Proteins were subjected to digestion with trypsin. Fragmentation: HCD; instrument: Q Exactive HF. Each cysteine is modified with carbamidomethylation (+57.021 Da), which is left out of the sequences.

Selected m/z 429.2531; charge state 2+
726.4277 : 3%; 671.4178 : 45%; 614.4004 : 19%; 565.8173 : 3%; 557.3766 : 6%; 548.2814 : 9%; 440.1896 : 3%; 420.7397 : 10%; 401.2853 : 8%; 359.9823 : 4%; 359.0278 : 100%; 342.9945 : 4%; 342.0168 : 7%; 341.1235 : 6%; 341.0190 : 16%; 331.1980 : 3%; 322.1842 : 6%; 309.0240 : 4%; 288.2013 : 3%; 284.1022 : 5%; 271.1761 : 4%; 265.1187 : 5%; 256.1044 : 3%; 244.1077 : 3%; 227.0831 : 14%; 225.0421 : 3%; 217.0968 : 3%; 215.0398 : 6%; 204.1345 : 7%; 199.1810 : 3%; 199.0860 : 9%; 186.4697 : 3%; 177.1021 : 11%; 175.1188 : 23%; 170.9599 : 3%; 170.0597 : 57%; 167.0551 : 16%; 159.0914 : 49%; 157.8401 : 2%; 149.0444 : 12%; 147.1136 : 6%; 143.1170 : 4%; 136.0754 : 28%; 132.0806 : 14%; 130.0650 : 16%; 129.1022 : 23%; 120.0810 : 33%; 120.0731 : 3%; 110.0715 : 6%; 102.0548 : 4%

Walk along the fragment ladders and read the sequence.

The precursor m/z of 429.2531 at charge 2+ translates to a neutral mass of 856.492 Da.

We read the y series from the C-terminus, starting from water plus a proton (19.018):
y1 175.1188: +156.1010 = R
y2 288.2013: +113.0825 = L/I
y3 401.2853: +113.0840 = L/I
y(n) 557.3766: +156.0913 = possibly R, or G + V
y(n) 614.4004: +57.0238 = G
y(n) 671.4178: +57.0174 = G
Final y -> MH+: 186.08 = W

Combined: WGG{156.0913}LLR. These steps give only the mass of each gap. I and L are not distinguished.

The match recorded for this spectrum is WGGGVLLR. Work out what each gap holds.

- GV: calculated 156.090, observed 156.0913
Its calculated mass is 856.492 Da, and the precursor gives 856.492.

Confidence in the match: very strong, 99%
Peak identities: {"159.0914": "imm. W", "175.1188": "y1", "244.1077": "b2", "271.1761": "y2-NH3", "288.2013": "y2", "401.2853": "y3", "420.7397": "p-NH3++", "557.3766": "y5", "614.4004": "y6", "671.4178": "y7"}